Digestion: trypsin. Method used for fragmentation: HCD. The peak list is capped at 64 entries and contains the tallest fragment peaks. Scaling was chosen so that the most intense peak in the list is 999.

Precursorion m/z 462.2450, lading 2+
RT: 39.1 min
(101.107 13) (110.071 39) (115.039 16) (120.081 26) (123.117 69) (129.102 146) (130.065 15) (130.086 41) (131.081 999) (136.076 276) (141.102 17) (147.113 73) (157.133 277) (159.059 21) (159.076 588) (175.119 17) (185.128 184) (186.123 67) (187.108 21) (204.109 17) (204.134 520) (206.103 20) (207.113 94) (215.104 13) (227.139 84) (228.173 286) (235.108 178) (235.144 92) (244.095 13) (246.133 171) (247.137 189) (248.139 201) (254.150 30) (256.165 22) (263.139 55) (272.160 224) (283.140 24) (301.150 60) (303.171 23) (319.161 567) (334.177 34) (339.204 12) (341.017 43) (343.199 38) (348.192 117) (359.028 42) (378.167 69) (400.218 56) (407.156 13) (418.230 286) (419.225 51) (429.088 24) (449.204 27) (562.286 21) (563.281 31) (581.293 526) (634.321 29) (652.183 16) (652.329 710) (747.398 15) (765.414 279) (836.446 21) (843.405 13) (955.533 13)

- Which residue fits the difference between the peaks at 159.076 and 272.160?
  Difference 113.084, in line with leucine or isoleucine (L/I) (residue mass 113.084).

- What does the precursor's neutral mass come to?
  922.475 Da, i.e. (m/z − 1.00728) × 2.

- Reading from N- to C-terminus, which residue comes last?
  The residue is lysine (K).

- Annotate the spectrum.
  147.11,y1
204.13,y2
319.16,y3
418.23,y4
581.29,y5
652.33,y6
765.41,y7
836.45,y8
159.08,b2
272.16,b3
343.20,b4
129.10,y1-H2O
130.09,y1-NH3
186.12,y2-H2O
187.11,y2-NH3
301.15,y3-H2O
400.22,y4-H2O
563.28,y5-H2O
634.32,y6-H2O
747.40,y7-H2O
254.15,b3-H2O
131.08,a2
157.13,AL-CO internal
185.13,AL internal
207.11,AY-CO internal
215.10,VD internal
235.11,AY internal
235.14,YV-CO internal
256.17,ALA internal
263.14,YV internal
334.18,AYV internal
348.19,LAY internal
378.17,YVD internal
449.20,AYVD internal
101.11,immonium K
136.08,immonium Y

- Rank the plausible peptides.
  SALAYVDGK
Chance of being right: 99%
Next best: none

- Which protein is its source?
  Protein kinase C-binding protein NELL2 (NELL2, Q99435), residues 317 to 325.

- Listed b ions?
  b2, b3 and b4.